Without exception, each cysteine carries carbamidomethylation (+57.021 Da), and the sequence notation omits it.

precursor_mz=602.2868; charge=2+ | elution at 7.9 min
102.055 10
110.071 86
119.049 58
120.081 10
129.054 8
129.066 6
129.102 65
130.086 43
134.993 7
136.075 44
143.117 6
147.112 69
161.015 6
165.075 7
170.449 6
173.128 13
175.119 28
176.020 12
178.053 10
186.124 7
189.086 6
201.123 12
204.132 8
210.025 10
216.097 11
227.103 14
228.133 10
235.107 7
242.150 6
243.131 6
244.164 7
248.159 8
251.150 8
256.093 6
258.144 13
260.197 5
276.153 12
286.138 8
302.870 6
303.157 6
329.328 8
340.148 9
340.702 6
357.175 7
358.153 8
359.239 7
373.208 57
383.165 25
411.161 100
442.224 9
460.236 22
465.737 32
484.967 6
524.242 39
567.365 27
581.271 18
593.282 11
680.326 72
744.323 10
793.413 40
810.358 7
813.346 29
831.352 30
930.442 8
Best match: [Formyl]-SSAHIGYSPEK
Probability correct: 60%
Other contenders: S[Formyl]SAHIGYSPEK (prob. 15%); SS[Formyl]AHIGYSPEK (prob. 15%)
Localization is not certain.
Protein: Poly [ADP-ribose] polymerase (DDB_G0286613, Q54LJ4); Residues: 2028-2038; Protein's organism: Dictyostelium discoideum; Neutral mass: 1202.559 Da
Ion assignments under the best match: b4 411.161 | imm H 110.071 | y6 680.326 | y1 147.112 | y1-H2O 129.102 | y3 373.208 | imm Y 136.075 | y1-NH3 130.086 | y7 793.413 | b5 524.242 | y8^2 465.737 | b8 831.352 | b8-H2O 813.346 | a4 383.165 | y4 460.236 | b6 581.271 | int. PE 227.103 | y2-H2O 258.144 | y2 276.153 | precursor-H2O^2 593.282 | imm E 102.055 | b7 744.323 | y4-H2O 442.224 | int. HI 251.150 | b3-H2O 256.093

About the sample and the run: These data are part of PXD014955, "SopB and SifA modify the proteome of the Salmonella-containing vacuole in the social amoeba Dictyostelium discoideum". Species listed for the study: Dictyostelium discoideum and Salmonella enterica subsp. enterica serovar Typhimurium str. 14028S. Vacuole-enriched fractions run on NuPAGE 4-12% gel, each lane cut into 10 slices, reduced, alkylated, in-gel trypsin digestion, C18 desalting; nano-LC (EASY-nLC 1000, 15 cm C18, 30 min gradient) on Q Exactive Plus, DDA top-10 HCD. Recorded for this sample: fraction: gel slice 1. The digest was prepared with trypsin. Note that fragmentation was by HCD.